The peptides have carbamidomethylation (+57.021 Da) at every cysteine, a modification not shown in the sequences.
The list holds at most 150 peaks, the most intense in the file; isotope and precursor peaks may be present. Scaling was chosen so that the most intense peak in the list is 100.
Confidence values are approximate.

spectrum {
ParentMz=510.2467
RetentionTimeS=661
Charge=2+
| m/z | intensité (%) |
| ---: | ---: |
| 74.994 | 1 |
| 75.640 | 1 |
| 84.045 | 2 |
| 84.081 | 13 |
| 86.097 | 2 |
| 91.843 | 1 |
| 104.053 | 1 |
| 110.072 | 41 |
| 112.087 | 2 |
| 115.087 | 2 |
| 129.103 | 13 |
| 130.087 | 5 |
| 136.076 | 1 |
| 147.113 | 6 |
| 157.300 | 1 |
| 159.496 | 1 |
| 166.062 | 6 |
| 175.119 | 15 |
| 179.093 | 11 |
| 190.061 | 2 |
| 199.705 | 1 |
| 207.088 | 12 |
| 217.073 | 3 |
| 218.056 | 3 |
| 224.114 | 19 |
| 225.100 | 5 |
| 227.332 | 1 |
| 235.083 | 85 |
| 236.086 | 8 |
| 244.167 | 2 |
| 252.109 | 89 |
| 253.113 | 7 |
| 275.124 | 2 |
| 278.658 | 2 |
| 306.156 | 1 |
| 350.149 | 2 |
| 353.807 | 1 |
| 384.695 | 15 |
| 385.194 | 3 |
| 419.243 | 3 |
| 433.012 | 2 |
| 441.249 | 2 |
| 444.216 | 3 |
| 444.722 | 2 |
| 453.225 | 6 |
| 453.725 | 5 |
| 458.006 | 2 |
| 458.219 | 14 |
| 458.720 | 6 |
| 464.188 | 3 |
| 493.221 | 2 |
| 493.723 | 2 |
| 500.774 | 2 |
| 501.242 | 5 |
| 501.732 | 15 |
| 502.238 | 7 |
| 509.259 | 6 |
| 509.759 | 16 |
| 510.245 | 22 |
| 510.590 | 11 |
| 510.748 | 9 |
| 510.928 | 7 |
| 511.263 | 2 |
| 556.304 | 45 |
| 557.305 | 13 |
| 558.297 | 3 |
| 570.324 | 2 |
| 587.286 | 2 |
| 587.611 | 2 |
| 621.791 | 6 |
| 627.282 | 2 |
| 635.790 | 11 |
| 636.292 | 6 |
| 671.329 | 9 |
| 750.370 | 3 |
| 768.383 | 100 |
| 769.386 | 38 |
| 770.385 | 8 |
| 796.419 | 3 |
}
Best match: NHPDHLMR, high
Chemical formula: C42H66N16O12S
Mass error: +2.1 ppm
Matched intensity: 73%
Backbone bonds with an ion: 7 of 7
Taxon: Homo sapiens
Measured neutral mass: 1018.479 Da
Fragment annotation:
  768.383 y_6
  252.109 b_2
  235.083 b_2-NH3
  556.304 y_4
  110.072 immonium H
  769.386 y_6 13C
  510.245 p²⁺
  224.114 a_2
  501.732 p-NH3²⁺
  175.119 y_1
  384.695 y_6²⁺
  557.305 y_4 13C
  510.748 p²⁺ 13C
  671.329 y_5
  770.385 y_6 13C2
  236.086 b_2-NH3 13C
  502.238 p-NH3²⁺ 13C
  253.113 b_2 13C
  453.225 y_7²⁺
  501.242 p-H2O²⁺
  453.725 y_7²⁺ 13C
  750.370 y_6-H2O
  419.243 y_3
  385.194 y_6²⁺ 13C
  464.188 b_4
  444.216 y_7-H2O²⁺
  86.097 immonium L/I
  444.722 y_7-H2O²⁺ 13C
  278.658 y_4²⁺
  112.087 immonium R-NH3
  306.156 y_2
  104.053 immonium M

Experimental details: Sample species: Homo sapiens. The study identifies SUMO-2 target proteins whose SUMOylation changes under replication stress in human cells. U2OS cells expressing His10-SUMO-2 were treated with hydroxyurea for 0, 2 or 24 hours, with parental U2OS cells as purification control, in five biological replicates; a site-specific approach mapped SUMO-2 acceptor lysines. The proteins were cleaved with trypsin. Fragmented by HCD.